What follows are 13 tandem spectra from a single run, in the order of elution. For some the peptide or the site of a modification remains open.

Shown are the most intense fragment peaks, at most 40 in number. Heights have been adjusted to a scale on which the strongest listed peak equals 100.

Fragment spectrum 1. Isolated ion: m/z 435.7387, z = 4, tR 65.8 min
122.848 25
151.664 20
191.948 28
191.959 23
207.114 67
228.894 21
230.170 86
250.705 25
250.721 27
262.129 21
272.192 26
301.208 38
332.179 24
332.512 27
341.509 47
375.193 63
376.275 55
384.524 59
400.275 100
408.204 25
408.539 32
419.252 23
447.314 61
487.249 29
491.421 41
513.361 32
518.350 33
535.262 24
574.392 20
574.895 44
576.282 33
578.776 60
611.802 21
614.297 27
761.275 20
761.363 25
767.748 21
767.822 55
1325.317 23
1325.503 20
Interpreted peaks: 376.28 = y1, 447.31 = y2, 518.35 = y3, 535.26 = y8^2+, 578.78 = y9^2+, 614.30 = y10^2+, 301.21 = b1, 400.28 = b2, 513.36 = b3, 230.17 = intact tag
Likeliest peptide: [TMT6plex]-AVIASNAQEAAAK[TMT6plex] with a calcium ion in place of two protons (+37.947 Da); the site is not settled
Estimated confidence: 90%

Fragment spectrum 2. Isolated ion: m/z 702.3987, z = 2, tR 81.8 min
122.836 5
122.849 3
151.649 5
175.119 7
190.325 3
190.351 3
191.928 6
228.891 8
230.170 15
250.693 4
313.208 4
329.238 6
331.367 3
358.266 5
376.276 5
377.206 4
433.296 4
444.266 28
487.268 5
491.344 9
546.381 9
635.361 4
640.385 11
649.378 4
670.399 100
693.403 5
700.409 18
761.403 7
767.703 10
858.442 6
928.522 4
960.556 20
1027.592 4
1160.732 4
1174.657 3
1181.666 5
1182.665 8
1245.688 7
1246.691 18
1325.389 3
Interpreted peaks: 175.12 = y1, 700.41 = y7, 928.52 = y9, 1027.59 = y10, 377.21 = b1, 761.40 = b5, 640.39 = b4-64, 670.40 = precursor-64^2+, 230.17 = intact tag
Likeliest peptide: [TMT6plex]-M[Oxidation]VLN[Deamidated]GAVNAIR
Estimated confidence: 80%

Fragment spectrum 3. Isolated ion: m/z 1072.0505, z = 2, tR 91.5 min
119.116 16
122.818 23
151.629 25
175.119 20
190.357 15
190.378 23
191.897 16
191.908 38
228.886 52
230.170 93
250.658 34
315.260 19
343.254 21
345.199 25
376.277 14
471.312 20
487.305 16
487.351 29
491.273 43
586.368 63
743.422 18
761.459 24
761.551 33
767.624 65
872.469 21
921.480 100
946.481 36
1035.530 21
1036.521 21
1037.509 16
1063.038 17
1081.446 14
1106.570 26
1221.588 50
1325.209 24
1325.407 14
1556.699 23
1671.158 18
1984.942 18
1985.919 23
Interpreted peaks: 175.12 = y1, 487.31 = y4, 586.37 = y5, 921.48 = y8, 343.25 = b1, 471.31 = b2, 743.42 = b5, 872.47 = b6, 1035.53 = b7, 1106.57 = b8, 1221.59 = b9, 1556.70 = b12, 315.26 = a1, 230.17 = intact tag
Likeliest peptide: [TMT6plex]-IQGSQEYAN[Deamidated]GYDVQIAR with an M+1 precursor
Estimated confidence: 90%
Modifications: a TMT 6/10/11-plex tag on the N-terminus and deamidation on N9; Calculated monoisotopic mass: 2141.0592 Da; Order not shown by the fragments: G3-Q5, G10-D12, Q14-A16

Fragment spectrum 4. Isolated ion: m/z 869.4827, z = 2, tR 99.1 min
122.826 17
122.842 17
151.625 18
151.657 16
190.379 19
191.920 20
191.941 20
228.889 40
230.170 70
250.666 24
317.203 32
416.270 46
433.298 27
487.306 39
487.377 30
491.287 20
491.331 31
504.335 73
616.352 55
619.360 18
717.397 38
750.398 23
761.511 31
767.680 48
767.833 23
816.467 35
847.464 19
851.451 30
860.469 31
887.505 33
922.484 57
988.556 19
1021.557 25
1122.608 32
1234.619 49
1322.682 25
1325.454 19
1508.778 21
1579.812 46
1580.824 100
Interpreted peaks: 433.30 = y2, 504.34 = y3, 619.36 = y4, 750.40 = y5, 851.45 = y6, 922.48 = y7, 1021.56 = y8, 1122.61 = y9, 1322.68 = y11, 317.20 = b1, 416.27 = b2, 487.31 = b3, 616.35 = b4, 717.40 = b5, 816.47 = b6, 887.51 = b7, 988.56 = b8, 1234.62 = b10, 860.47 = precursor-18^2+, 230.17 = intact tag
Likeliest peptide: [TMT6plex]-SVAETVATMDAGK[TMT6plex]
Estimated confidence: 99%
Modifications: a TMT 6/10/11-plex tag on the N-terminus and a TMT 6/10/11-plex tag on K13; Calculated monoisotopic mass: 1736.9384 Da; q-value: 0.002; Specificity: one end was not made by the enzyme; Order not shown by the fragments: G12-K13

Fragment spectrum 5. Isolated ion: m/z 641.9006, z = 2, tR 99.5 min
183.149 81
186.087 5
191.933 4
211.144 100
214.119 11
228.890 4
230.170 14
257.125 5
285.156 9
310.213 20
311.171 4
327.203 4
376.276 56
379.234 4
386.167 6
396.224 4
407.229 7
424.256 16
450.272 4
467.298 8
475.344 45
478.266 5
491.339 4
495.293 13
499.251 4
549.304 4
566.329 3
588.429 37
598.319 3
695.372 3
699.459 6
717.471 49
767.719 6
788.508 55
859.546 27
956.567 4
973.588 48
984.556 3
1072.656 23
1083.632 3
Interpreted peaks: 376.28 = y1, 475.34 = y2, 588.43 = y3, 717.47 = y4, 788.51 = y5, 859.55 = y6, 973.59 = y7, 1072.66 = y8, 211.14 = b2, 310.21 = b3, 424.26 = b4, 495.29 = b5, 566.33 = b6, 695.37 = b7, 699.46 = y4-18, 956.57 = y7-17, 407.23 = b4-17, 478.27 = b5-17, 549.30 = b6-17, 183.15 = a2, 467.30 = a5, 186.09 = int NA, 214.12 = int VN, 257.13 = int NAA, 285.16 = int VNA, 327.20 = int LVN, 386.17 = int NAAE, 230.17 = intact tag
Likeliest peptide: PLVNAAELVK[TMT6plex]
Estimated confidence: 99%
Modifications: a TMT 6/10/11-plex tag on K10; Calculated monoisotopic mass: 1281.7859 Da; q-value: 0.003; Order not shown by the fragments: P1-L2

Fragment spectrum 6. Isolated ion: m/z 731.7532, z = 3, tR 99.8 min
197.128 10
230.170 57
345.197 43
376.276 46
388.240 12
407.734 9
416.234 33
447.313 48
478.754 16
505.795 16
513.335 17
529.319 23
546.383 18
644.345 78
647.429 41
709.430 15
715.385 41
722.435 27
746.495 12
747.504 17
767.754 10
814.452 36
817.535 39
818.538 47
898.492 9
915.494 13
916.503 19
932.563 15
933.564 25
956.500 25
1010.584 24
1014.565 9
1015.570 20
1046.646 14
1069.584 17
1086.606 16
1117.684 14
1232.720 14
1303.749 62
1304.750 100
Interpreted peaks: 376.28 = y1, 513.34 = y2, 407.73 = y5^2+, 1010.58 = y7, 505.80 = y7^2+, 956.50 = b6, 1069.58 = b7, 916.50 = y14-18^2+, 230.17 = intact tag
Likeliest peptide: [TMT6plex]-LNQQNELLPVVSDHK[TMT6plex] with an M+1 precursor
Estimated confidence: 50%
Could also be: [TMT6plex]-LNQQNEILPVVSDHK[TMT6plex] with an M+1 precursor (confidence 50%)
Mass alone cannot separate the I and L versions.

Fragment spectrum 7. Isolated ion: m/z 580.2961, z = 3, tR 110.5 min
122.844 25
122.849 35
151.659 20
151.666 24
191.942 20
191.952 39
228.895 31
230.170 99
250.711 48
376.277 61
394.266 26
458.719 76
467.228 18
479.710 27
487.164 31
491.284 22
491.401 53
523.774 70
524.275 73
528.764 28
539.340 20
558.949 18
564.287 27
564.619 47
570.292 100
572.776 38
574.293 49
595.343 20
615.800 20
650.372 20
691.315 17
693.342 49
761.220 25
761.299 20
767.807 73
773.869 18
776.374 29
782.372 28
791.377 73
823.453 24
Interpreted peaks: 376.28 = y1, 539.34 = y2, 467.23 = y5^2+, 523.77 = y6^2+, 491.28 = b2, 693.34 = b4, 458.72 = y5-17^2+, 572.78 = y7-17^2+, 615.80 = y8-18^2+, 574.29 = precursor-18^3+, 230.17 = intact tag, 524.28 = y6^2+ isotope
Likeliest peptide: [TMT6plex]-FNSDINLEYK[TMT6plex] + a calcium ion in place of two protons (+37.947 Da) (site open)
Estimated confidence: 90%

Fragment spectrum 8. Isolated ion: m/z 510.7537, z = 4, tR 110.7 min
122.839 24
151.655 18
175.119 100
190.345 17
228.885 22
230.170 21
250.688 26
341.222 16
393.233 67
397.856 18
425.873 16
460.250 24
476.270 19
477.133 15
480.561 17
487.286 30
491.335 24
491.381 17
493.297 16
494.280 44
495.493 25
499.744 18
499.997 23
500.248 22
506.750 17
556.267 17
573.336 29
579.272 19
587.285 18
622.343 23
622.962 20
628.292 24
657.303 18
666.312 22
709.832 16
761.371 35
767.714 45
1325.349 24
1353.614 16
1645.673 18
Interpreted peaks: nothing assigned
Likeliest peptide: unassigned

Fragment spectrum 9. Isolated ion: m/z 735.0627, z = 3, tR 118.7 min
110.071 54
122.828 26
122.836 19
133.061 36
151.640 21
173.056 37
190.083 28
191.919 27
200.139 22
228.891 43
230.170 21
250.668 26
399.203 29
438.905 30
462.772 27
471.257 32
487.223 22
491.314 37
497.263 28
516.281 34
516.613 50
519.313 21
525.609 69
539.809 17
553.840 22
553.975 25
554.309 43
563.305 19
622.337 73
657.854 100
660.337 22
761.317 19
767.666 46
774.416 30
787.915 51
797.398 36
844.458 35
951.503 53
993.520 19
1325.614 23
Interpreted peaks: 133.06 = y1, 190.08 = y2, 516.28 = y5, 660.34 = b4, 797.40 = b5, 399.20 = b5^2+, 993.52 = b7, 497.26 = b7^2+, 622.34 = b9^2+, 657.85 = b10^2+, 787.92 = b12^2+, 844.46 = b13^2+, 173.06 = y2-17, 110.07 = H immonium, 230.17 = intact tag
Likeliest peptide: [TMT6plex]-DDISHPVIHAPYIVNLGN
Estimated confidence: 99%
Modifications: a TMT 6/10/11-plex tag on the N-terminus; Calculated monoisotopic mass: 2202.1636 Da; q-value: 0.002; Specificity: one end was not made by the enzyme; Order not shown by the fragments: D1-S4, P6-V7, I8-H9, P11-Y12, V14-L16

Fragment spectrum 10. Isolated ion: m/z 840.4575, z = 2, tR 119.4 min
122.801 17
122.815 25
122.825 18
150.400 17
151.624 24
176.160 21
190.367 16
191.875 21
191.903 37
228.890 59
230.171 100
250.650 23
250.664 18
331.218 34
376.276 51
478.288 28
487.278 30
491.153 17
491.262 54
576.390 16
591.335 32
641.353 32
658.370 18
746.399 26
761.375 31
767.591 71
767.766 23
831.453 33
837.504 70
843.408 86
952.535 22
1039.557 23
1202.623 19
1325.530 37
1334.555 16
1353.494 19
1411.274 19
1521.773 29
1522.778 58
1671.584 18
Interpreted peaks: 376.28 = y1, 576.39 = y3, 837.50 = y6, 952.54 = y7, 1039.56 = y8, 1202.62 = y9, 331.22 = b1, 478.29 = b2, 641.35 = b3, 843.41 = b5, 831.45 = precursor-18^2+, 230.17 = intact tag
Likeliest peptide: [TMT6plex]-TFYSN[Deamidated]GGFSIK[TMT6plex]
Estimated confidence: 99%
Modifications: a TMT 6/10/11-plex tag on the N-terminus, deamidation on N5 and a TMT 6/10/11-plex tag on K11; Calculated monoisotopic mass: 1678.8972 Da; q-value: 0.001; Order not shown by the fragments: G6-F8, S9-I10

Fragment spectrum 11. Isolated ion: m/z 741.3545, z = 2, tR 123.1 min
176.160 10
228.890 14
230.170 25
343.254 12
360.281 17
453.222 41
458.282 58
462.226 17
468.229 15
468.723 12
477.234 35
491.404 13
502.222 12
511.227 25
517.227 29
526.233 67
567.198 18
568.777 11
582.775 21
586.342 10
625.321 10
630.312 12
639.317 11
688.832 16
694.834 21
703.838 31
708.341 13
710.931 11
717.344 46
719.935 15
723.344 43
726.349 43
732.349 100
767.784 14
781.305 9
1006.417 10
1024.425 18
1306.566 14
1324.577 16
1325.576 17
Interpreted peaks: 1024.43 = y11, 343.25 = b1, 458.28 = b2, 586.34 = b4, 781.31 = y8-18, 1006.42 = y11-18, 732.35 = precursor-18^2+, 230.17 = intact tag
Likeliest peptide: [TMT6plex]-LDAGPSAGDLIEG plus a calcium ion in place of two protons (+37.947 Da), site not determined
Estimated confidence: 40%

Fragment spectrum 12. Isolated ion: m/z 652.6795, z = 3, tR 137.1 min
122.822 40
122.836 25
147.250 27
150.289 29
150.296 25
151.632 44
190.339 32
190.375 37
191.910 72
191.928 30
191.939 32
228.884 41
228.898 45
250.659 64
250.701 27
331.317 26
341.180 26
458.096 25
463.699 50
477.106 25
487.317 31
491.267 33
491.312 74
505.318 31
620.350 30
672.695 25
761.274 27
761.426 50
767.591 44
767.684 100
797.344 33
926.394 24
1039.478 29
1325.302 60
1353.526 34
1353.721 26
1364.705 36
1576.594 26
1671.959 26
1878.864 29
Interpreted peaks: 505.32 = y2, 620.35 = y3, 797.34 = b5, 926.39 = b6, 1039.48 = b7, 487.32 = y2-18
Likeliest peptide: [TMT6plex]-GEEIDELIALDEK[TMT6plex] plus an aluminium ion in place of three protons (+23.958 Da), site not determined
Estimated confidence: 40%

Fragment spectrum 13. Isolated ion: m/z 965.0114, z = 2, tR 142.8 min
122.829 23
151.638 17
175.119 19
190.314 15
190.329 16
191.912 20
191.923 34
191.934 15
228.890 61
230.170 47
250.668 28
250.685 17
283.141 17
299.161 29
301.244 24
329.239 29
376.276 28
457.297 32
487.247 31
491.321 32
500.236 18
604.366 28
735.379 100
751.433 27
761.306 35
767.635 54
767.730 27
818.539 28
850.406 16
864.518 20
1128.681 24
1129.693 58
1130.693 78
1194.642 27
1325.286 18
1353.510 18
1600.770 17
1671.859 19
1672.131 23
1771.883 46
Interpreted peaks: 175.12 = y1, 735.38 = y6, 850.41 = y7, 1600.77 = y13, 329.24 = b1, 457.30 = b2, 604.37 = b3, 751.43 = b4, 864.52 = b5, 1194.64 = b8, 301.24 = a1, 230.17 = intact tag
Likeliest peptide: [TMT6plex]-VQFFLSQN[Deamidated]FNVAER
Estimated confidence: 99%
Modifications: a TMT 6/10/11-plex tag on the N-terminus and deamidation on N8; Calculated monoisotopic mass: 1927.9995 Da; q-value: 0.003; Order not shown by the fragments: S6-Q7, F9-E13

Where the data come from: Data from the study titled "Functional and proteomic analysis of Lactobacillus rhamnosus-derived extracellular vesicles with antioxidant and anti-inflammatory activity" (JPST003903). The sample was sourced from Lacticaseibacillus rhamnosus. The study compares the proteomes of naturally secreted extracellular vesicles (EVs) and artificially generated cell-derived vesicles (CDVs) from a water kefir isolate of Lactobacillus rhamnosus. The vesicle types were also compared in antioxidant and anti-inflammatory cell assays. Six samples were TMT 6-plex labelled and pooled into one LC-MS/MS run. Vesicles lysed in 8 M urea, reduced with DTT, alkylated with iodoacetamide, trypsin digested, C18 desalted, TMT 6-plex labelled and pooled; nano-LC on PepMap C18 50 cm, 180 min gradient, Orbitrap Exploris 480. Sample conditions: strain: BS-Pro-8 (KCTC 15876BP); material: bacterial vesicles (extracellular vesicles and cell-derived vesicles, pooled); method: TMT 6-plex, nano-LC C18, Orbitrap Exploris 480; tmt channels: extracellular vesicles and cell-derived vesicles. Protein digestion was performed with trypsin. Acquired with HCD fragmentation.